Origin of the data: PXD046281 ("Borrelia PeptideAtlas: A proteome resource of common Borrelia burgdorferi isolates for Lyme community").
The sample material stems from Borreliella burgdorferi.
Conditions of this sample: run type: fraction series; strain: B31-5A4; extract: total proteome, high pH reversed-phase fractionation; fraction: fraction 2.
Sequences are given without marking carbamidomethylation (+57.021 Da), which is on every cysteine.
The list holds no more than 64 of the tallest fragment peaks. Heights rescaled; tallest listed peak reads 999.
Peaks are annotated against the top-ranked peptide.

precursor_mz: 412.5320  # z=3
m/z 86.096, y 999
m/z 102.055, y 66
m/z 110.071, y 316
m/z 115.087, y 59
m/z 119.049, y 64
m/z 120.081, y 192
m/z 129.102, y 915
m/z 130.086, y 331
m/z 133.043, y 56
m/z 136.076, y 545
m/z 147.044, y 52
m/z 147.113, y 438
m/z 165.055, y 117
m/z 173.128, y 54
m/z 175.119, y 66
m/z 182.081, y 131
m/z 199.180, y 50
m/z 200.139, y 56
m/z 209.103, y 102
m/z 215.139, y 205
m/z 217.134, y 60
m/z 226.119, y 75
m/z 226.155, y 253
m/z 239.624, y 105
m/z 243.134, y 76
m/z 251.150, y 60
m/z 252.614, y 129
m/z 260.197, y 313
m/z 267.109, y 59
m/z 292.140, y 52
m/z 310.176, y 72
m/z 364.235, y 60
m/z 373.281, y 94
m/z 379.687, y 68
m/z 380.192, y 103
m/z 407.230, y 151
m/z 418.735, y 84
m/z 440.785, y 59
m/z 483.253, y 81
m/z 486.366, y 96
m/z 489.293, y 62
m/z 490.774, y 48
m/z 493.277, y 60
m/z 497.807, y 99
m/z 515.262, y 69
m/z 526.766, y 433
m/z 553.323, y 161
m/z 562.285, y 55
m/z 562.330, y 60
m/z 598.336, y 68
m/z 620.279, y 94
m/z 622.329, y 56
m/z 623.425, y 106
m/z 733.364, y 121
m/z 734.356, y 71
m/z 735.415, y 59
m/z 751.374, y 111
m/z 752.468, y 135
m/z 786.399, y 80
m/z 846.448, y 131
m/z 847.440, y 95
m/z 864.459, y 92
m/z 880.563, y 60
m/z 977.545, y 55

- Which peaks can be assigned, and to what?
  y1 = 147.11 | y2 = 260.20 | y3 = 407.23 | y5 = 622.33 | y6 = 735.42 | y7 = 864.46 | y1-H2O = 129.10 | y1-NH3 = 130.09 | y7-H2O = 846.45 | y7-NH3 = 847.44 | imm(L/I) = 86.10 | imm(E) = 102.06

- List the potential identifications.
  [Acetyl]-EEAELTNM[Oxidation]IK
Confidence in the match: high, 99%

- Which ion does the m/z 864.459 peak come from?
  The peak at m/z 864.459 is the ion y7, which here means the last 7 residues (ELTNMIK), charge 1+.

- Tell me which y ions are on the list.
  y1, y2, y3, y5, y6 and y7.

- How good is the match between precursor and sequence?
  The theoretical value, m/z 412.5323, yields a relative error of -0.8 ppm.